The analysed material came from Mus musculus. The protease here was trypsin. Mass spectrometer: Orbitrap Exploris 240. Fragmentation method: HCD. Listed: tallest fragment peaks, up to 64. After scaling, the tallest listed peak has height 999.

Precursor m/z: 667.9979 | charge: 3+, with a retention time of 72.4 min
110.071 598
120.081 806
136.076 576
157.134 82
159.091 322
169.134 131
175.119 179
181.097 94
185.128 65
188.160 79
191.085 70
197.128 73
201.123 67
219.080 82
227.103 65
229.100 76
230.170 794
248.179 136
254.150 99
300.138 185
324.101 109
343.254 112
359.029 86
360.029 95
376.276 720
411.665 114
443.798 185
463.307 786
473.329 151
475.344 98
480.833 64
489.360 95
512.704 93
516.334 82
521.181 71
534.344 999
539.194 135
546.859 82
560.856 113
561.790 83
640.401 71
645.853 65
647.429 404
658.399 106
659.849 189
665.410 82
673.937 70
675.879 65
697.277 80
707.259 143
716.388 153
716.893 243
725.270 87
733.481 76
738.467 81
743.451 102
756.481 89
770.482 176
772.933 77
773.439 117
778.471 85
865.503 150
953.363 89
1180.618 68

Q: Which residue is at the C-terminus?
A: Lysine, K.

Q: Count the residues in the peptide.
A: Number of residues: 15.

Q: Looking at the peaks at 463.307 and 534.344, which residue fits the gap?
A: The residue matching the gap of 71.037 is alanine (A), residue mass 71.037.

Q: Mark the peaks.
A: 136.076 -> imm(Y), 157.134 -> int AI-28, 159.091 -> imm(W), 185.128 -> int AI, 191.085 -> int SM-28, 201.123 -> int IS, 219.080 -> int SM, 229.100 -> int PM, 230.170 -> tag ion, 300.138 -> int PMA, 324.101 -> b2, 376.276 -> y1, 463.307 -> y2, 516.334 -> y3-18, 521.181 -> b4-18, 534.344 -> y3, 539.194 -> b4, 647.429 -> y4, 697.277 -> a5, 707.259 -> b5-18, 725.270 -> b5, 778.471 -> y5, 865.503 -> y6, 953.363 -> b7

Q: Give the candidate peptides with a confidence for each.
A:
1. YC[Carbamidomethyl]NTWPMAISMLASK[TMT6plex] [0.99]

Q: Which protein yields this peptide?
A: Sorbitol dehydrogenase (Sord, Q64442), residues 300 to 314.

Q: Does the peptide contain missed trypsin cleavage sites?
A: It has none.